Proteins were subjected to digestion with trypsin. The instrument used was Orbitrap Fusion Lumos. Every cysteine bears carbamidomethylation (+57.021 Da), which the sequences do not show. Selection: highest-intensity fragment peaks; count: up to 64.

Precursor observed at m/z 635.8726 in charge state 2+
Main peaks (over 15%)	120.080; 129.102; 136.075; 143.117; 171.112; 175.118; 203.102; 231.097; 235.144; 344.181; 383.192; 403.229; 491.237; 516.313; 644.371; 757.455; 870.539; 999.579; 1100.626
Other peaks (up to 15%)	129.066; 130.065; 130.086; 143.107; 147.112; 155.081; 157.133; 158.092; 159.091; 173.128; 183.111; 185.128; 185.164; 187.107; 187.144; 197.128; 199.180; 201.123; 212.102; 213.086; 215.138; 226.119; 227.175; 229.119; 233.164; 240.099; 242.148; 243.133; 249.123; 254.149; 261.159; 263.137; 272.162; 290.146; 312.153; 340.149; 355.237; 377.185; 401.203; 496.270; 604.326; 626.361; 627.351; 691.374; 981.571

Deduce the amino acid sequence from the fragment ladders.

The precursor at m/z 635.8726 with charge 2+ has a neutral mass of 1269.731 Da.

y series (read from the C-terminus; start 19.018, water plus a proton):
y1 175.118: +156.100 = R
y2 290.146: +115.028 = D
y3 403.229: +113.083 = L/I
y4 516.313: +113.084 = L/I
y5 644.371: +128.058 = Q
y6 757.455: +113.084 = L/I
y7 870.539: +113.084 = L/I
y8 999.579: +129.040 = E
y9 1100.626: +101.047 = T
Interval from the last y ion to the full peptide (MH+): 170.11 = maybe A + V, or G + L/I; order not shown

The b-ion series, read from the N-terminus, with a start of 1.007 (one proton):
b2 171.112: +170.105 = maybe A + V, or G + L/I; order not shown
b3 272.162: +101.050 = T
b4 401.203: +129.041 = E

From these steps alone: [170.105 Da]TELLQLLDR. Any L could be I.

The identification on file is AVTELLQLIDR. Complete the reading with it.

170.105: AV, 170.106 by calculation
Whole peptide: calculated 1269.729 Da, measured 1269.731.

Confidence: 99%
Peak annotations:
m/z 143.12: a2
m/z 158.09: y1-NH3
m/z 171.11: b2
m/z 173.13: VT-CO internal
m/z 175.12: y1
m/z 183.11: VT-H2O internal
m/z 199.18: LL-CO internal
m/z 201.12: VT internal
m/z 203.10: TE-CO internal
m/z 213.09: TE-H2O internal
m/z 215.14: EL-CO internal
m/z 227.18: LL internal
m/z 229.12: ID internal
m/z 231.10: TE internal
m/z 242.15: LQ internal
m/z 243.13: EL internal
m/z 254.15: b3-H2O
m/z 272.16: b3
m/z 290.15: y2
m/z 344.18: TEL internal
m/z 383.19: b4-H2O
m/z 401.20: b4
m/z 403.23: y3
m/z 496.27: b5-H2O
m/z 516.31: y4
m/z 626.36: y5-H2O
m/z 627.35: precursor-NH3++
m/z 644.37: y5
m/z 757.46: y6
m/z 870.54: y7
m/z 981.57: y8-H2O
m/z 999.58: y8
m/z 1100.63: y9